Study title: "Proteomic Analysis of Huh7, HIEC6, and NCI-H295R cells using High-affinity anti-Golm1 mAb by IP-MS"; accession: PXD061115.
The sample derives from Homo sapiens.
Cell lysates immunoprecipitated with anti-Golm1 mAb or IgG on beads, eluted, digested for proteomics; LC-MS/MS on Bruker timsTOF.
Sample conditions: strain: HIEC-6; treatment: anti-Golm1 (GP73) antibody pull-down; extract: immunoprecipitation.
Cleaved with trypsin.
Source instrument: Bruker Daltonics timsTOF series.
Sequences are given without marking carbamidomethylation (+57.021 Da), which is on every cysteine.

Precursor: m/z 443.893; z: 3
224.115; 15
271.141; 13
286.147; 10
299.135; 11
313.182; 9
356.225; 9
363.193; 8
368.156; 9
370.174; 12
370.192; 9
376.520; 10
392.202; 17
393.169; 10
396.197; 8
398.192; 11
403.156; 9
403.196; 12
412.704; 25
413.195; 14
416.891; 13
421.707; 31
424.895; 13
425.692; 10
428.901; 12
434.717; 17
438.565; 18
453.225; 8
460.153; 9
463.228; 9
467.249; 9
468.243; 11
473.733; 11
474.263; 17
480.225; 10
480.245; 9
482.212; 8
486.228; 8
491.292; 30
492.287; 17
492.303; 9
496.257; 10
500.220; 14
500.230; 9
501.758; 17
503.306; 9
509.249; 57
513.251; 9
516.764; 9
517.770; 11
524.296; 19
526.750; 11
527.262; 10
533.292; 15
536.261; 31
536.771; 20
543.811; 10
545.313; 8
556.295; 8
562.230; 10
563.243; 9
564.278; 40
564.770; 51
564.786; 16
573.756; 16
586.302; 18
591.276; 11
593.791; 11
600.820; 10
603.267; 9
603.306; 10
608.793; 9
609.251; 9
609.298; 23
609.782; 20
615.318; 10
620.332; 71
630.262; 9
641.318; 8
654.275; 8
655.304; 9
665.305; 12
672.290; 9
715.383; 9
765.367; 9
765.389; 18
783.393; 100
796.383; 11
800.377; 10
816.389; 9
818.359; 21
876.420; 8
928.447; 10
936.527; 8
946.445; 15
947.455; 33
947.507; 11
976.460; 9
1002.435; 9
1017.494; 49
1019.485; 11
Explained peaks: y4+ (491.292) | y5+ (620.332) | y6+ (783.393) | y6++ (392.202) | y7+ (946.445) | y7++ (473.733) | y8+ (1017.494) | y8++ (509.249) | y10++ (608.793) | b3+ (313.182) | y4-NH3+ (474.263) | y5-NH3+ (603.306) | y6-H2O+ (765.389) | y7-H2O+ (928.447) | y9-H2O++ (564.278) | y9-NH3++ (564.770)
Possible peptides:
* LAQAYYESTRK, probability 0.90
Modified residues: none
Molecular formula: C59H92N16O19
Calculated monoisotopic mass: 1328.6725 Da
Explained intensity: 34%
Species: Homo sapiens
Measured neutral mass: 1328.657 Da
Order taken from the database: A2-Q3, S8-K11